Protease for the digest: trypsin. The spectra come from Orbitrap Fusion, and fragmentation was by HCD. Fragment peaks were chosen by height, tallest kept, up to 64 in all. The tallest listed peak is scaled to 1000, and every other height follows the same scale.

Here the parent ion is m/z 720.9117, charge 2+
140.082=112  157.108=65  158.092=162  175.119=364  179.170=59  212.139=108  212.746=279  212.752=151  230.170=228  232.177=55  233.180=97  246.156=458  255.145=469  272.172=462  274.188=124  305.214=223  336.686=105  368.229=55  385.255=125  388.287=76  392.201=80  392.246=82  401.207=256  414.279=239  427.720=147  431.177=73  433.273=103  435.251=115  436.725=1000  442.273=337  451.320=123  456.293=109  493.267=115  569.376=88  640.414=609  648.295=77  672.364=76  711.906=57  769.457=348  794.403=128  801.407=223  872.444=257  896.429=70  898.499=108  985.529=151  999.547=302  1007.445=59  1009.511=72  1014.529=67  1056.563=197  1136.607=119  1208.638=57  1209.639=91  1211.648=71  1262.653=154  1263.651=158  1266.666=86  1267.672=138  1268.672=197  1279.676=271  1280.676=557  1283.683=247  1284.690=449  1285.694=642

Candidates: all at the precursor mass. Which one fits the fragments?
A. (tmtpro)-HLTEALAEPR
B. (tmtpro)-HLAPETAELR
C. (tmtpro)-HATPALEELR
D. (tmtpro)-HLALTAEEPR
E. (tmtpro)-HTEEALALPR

Option E: (tmtpro)-HTEEALALPR.

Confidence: 99%
Ion assignments:
* 157.108 = y1-H2O
* 158.092 = y1-NH3
* 175.119 = y1
* 255.145 = y2-NH3
* 272.172 = y2
* 305.214 = whole tag
* 368.229 = y3-NH3
* 385.255 = y3
* 414.279 = a1
* 427.720 = b5-H2O++
* 431.177 = int. TEEA
* 436.725 = b5++
* 442.273 = b1
* 456.293 = y4
* 493.267 = b6++
* 569.376 = y5
* 640.414 = y6
* 672.364 = b3
* 711.906 = prec-H2O++
* 769.457 = y7
* 801.407 = b4
* 872.444 = b5
* 898.499 = y8
* 985.529 = b6
* 999.547 = y9
* 1056.563 = b7